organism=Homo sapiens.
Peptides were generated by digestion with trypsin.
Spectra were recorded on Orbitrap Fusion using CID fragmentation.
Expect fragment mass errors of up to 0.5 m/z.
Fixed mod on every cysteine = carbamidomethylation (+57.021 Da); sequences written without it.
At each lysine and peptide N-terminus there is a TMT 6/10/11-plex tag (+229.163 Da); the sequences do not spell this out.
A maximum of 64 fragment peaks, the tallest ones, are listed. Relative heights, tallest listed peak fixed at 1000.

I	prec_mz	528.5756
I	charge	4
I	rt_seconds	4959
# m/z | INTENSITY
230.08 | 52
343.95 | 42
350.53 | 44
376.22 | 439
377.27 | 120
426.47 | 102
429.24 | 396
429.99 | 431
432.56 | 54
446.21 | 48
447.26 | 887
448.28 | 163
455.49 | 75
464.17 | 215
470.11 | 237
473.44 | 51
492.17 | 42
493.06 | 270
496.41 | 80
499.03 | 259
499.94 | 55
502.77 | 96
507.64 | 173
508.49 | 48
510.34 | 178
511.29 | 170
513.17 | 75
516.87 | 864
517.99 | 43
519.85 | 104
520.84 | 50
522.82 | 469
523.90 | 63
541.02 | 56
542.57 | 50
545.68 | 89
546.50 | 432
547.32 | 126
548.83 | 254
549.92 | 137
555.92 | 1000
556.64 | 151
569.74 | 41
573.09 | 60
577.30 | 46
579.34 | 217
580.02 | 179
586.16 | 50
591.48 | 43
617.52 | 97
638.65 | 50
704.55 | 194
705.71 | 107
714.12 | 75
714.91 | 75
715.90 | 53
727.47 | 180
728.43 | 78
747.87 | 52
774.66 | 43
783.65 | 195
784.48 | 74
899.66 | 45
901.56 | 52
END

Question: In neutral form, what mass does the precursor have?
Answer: Using (m/z − 1.00728) × 4, the mass is 2110.273 Da.

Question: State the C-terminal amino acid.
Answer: Lysine, written K.

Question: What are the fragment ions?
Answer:
* 376.22 = y1
* 377.27 = y1 iso1
* 429.24 = y2-18
* 447.26 = y2
* 448.28 = y2 iso1
* 470.11 = b9(3+)
* 522.82 = b11(3+)
* 546.50 = y3
* 547.32 = y3 iso1
* 548.83 = b6(2+)
* 555.92 = b12(3+)
* 617.52 = y4
* 704.55 = y5 or b9(2+)
* 747.87 = b10(2+)
* 783.65 = b11(2+)

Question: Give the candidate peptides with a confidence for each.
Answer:
1. VTDHGKPTLSAVAK: 0.99